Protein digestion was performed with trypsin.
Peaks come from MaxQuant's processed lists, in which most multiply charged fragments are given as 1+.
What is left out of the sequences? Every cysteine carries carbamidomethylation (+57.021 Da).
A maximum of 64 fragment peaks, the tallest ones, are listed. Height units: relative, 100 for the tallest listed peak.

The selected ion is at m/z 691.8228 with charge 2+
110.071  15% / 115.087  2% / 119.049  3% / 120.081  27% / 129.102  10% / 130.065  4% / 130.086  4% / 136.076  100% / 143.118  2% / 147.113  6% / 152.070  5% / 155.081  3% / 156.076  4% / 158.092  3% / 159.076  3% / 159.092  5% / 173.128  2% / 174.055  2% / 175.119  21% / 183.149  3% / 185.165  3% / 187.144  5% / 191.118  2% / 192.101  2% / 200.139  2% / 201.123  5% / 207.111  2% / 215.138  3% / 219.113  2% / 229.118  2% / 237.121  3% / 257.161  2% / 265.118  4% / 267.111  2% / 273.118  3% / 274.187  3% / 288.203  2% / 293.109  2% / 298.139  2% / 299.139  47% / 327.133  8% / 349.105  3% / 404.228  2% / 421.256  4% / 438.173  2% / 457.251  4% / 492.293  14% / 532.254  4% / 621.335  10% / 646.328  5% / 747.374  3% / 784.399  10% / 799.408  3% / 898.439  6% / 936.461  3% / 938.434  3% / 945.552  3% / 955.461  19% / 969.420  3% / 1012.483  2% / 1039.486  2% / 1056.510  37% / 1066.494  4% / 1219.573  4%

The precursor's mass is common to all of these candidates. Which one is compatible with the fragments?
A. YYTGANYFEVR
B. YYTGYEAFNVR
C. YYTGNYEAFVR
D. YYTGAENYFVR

Pick C, YYTGNYEAFVR.

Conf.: 99%
Fragment matches:
  120.081 imm F
  136.076 imm Y
  158.092 y1-NH3
  159.076 int. TG
  175.119 y1
  191.118 int. AF-CO
  219.113 int. AF
  237.121 int. YT-CO
  257.161 y2-NH3
  265.118 int. YT
  273.118 int. TGN
  274.187 y2
  299.139 a2
  327.133 b2
  404.228 y3-NH3
  421.256 y3
  492.293 y4
  621.335 y5
  784.399 y6
  898.439 y7
  938.434 y8-NH3
  955.461 y8
  1039.486 y9-NH3
  1056.510 y9
  1219.573 y10